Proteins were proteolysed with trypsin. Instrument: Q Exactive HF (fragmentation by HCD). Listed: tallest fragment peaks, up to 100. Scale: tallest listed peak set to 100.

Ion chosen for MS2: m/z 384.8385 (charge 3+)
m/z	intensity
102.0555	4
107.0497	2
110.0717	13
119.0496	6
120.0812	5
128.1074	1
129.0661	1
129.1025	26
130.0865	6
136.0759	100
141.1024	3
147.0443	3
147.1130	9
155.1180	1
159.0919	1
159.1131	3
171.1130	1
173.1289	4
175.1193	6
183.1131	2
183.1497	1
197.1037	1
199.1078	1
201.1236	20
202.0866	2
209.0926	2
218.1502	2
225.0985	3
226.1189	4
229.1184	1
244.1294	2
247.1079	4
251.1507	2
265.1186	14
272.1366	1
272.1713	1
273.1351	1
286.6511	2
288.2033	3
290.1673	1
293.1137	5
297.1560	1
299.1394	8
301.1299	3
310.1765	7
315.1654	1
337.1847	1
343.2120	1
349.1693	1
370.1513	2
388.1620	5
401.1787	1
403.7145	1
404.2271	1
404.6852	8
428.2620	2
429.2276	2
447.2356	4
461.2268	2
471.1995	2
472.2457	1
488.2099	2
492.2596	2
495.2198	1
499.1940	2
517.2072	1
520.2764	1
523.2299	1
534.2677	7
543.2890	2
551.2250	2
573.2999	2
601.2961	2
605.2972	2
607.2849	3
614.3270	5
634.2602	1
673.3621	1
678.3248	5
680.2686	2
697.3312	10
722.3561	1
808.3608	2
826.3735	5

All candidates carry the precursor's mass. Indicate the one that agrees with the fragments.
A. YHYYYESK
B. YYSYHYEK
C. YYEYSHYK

Option: C; peptide: YYEYSHYK. Matching the b and y ions to the spectrum gives 3 for A, 3 for B and 8 for C.

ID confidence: almost certain, 99%
Peak assignments:
immonium E	102.0555
immonium H	110.0717
y1-H2O	129.1025
y1-NH3	130.0865
immonium Y	136.0759
y1	147.1130
int. SH-CO	197.1037
int. SH	225.0985
int. YE-CO	265.1186
int. HY-CO	273.1351
int. YE	293.1137
a2	299.1394
int. HY	301.1299
y2	310.1765
y5++	349.1693
int. YSH-H2O	370.1513
int. YSH	388.1620
y6-H2O++	404.6852
y3-H2O	429.2276
y3	447.2356
y7++	495.2198
int. EYSH	517.2072
y4	534.2677
int. YSHY	551.2250
y5	697.3312
y6-H2O	808.3608
y6	826.3735